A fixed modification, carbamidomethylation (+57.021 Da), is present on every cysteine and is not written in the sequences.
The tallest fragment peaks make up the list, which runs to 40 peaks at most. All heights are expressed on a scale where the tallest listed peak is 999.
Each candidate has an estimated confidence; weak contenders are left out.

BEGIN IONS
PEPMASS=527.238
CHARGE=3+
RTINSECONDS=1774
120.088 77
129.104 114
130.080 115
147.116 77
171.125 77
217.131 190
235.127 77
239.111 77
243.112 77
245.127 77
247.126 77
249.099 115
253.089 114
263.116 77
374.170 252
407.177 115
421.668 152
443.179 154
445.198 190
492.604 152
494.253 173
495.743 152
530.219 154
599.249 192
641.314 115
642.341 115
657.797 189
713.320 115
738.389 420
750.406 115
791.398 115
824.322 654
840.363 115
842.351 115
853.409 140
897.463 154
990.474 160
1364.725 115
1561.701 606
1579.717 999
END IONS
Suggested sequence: EHWHHDPFEAFK 99%
Molecular formula: C75H94N20O19
Calculated mass: 1578.7004 Da
Intensity explained: 54%
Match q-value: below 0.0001
Fragment ions: 129.10 = y1-H2O, 147.12 = y1, 239.11 = a2, 249.10 = b2-H2O, 374.17 = internal PFE, 421.67 = b6++, 494.25 = y4, 495.74 = y8++, 599.25 = b9-H2O++, 641.31 = y5, 738.39 = y6, 824.32 = b6-H2O, 842.35 = b6, 853.41 = y7, 990.47 = y8, 1579.72 = precursor

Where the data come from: Enzymatic digestion was performed using trypsin.